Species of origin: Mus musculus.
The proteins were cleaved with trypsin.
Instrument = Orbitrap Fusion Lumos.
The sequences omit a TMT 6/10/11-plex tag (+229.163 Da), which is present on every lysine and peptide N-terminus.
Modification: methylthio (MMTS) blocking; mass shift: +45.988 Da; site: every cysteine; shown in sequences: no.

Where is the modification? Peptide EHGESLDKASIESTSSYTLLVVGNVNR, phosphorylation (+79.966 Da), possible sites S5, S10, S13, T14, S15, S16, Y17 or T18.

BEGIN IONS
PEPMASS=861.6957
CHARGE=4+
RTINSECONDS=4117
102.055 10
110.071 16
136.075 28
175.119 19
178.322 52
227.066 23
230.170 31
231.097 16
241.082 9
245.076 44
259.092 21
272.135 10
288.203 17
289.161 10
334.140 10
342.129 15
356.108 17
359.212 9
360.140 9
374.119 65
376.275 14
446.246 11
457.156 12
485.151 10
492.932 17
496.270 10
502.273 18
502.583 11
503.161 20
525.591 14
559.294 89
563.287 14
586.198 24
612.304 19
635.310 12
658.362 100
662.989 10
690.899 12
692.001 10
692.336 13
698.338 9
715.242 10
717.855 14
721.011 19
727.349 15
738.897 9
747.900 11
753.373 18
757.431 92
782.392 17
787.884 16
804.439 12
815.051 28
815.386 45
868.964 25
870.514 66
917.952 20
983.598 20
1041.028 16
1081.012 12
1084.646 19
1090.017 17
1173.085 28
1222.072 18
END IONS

Assigned site S5: EHGES(ph)LDKASIESTSSYTLLVVGNVNR. b9^3+ at 502.583, b8^2+ at 717.855 and b9^2+ at 753.373: consistent with S5, not with S10. b12^3+ at 612.304, b9^2+ at 753.373 and b12^2+ at 917.952: consistent with S5, not with S13. Ion evidence (b12^3+ at 612.304, b9^2+ at 753.373 and b12^2+ at 917.952) fits S5, not T14.

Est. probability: 90%
Ion assignments: 102.055 [imm(E)]; 110.071 [imm(H)]; 136.075 [imm(Y)]; 175.119 [y1]; 230.170 [cleaved tag]; 272.135 [y2-NH3]; 289.161 [y2]; 359.212 [b1]; 496.270 [b2]; 502.273 [y4]; 502.583 [b9^3+]; 559.294 [y5]; 612.304 [b12^3+]; 658.362 [y6]; 717.855 [b8^2+]; 747.900 [b10-H3PO4^2+]; 753.373 [b9^2+]; 757.431 [y7]; 787.884 [b10-H2O^2+]; 804.439 [b11-H3PO4^2+]; 868.964 [b12-H3PO4^2+]; 870.514 [y8]; 917.952 [b12^2+]; 983.598 [y9]; 1084.646 [y10]; 1090.017 [b16-H2O^2+]; 1222.072 [b18-H2O^2+]